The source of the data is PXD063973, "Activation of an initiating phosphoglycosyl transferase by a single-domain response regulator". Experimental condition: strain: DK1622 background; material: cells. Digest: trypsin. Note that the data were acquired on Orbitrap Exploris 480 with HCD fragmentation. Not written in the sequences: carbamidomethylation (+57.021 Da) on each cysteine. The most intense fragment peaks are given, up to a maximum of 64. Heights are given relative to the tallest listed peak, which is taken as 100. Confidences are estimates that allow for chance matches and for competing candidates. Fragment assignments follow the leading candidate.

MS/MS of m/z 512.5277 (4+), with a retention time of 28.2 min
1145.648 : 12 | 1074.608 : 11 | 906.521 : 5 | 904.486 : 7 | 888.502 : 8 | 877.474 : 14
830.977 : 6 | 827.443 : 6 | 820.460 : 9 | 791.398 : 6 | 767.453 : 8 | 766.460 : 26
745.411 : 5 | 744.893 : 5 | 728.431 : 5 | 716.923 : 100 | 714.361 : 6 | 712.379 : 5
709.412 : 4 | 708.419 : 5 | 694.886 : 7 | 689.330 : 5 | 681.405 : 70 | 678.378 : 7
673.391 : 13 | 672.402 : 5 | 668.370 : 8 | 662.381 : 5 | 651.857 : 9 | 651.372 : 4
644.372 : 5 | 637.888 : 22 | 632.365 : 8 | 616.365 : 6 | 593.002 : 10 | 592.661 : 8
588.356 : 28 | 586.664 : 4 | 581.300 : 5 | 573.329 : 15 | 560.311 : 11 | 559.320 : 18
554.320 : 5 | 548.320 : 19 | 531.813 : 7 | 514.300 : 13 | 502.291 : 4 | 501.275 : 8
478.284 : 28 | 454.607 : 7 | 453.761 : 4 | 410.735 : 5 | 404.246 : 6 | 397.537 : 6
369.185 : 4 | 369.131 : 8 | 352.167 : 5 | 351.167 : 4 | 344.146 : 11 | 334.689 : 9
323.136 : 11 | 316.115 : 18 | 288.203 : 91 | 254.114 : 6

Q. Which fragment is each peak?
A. y2 = 288.20 | y4 = 502.29 | y5 = 559.32 | y6 = 672.40 | y8 = 906.52 | y8++ = 453.76 | y9++ = 531.81 | y10++ = 588.36 | y11++ = 637.89 | y12++ = 681.41 | y12+++ = 454.61 | y13++ = 716.92 | y13+++ = 478.28 | y14++ = 766.46 | y15++ = 830.98 | y15+++ = 554.32 | y16++ = 888.50 | y16+++ = 592.66 | b14++ = 744.89 | y13-NH3++ = 708.42 | b3-H2O = 254.11 | int(ADE) = 316.12 | int(DEV) = 344.15

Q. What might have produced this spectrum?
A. EAADEVASVLRPHLGVDLR (high, 99%)

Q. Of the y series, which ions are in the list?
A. y2, y4, y5, y6, y8, y9, y10, y11, y12, y13, y14, y15 and y16.

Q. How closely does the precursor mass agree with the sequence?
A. The m/z should be 512.5287 in theory, so the error is -2.0 ppm.